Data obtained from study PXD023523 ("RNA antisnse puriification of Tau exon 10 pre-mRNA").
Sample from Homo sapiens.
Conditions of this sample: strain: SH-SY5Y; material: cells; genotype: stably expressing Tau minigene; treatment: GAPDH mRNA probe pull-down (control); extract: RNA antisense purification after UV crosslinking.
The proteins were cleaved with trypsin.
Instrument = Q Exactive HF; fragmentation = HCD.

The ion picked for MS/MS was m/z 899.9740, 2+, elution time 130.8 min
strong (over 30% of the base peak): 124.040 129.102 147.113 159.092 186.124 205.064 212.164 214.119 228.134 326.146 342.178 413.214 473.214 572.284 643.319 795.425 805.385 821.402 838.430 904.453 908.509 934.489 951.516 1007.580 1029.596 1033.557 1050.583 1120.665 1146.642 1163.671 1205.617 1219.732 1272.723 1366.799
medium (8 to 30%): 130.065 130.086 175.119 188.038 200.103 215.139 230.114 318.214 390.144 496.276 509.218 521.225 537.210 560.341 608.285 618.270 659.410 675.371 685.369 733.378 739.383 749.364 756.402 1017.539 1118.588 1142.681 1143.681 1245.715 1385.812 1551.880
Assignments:
326.15: b5-CH4SO+
951.52: y7+
473.21: b6-CH4SO+
1163.67: y9+
1146.64: y9-NH3+
572.28: b7-CH4SO+
838.43: y6+
1050.58: y8+
129.10: y1-H2O+
147.11: y1+
934.49: y7-NH3+
1033.56: y8-NH3+
205.06: b2+
821.40: y6-NH3+
318.21: y2+
390.14: b5+
749.36: b8+
1245.72: y10-NH3+
521.23: int. LYDE
685.37: b8-CH4SO+
675.37: y5+
130.09: y1-NH3+
618.27: b7-H2O+
537.21: b6+
509.22: a6+
560.34: y4+
Potential peptides:
#1 GM[Oxidation]GGAFVLVLYDEIK[Carbamyl]K [0.65]
#2 GM[Oxidation]GGAFVLVLYDELK[Carbamyl]K [0.25]
I/L variants: identical fragment masses.
Neutral mass: 1797.933 Da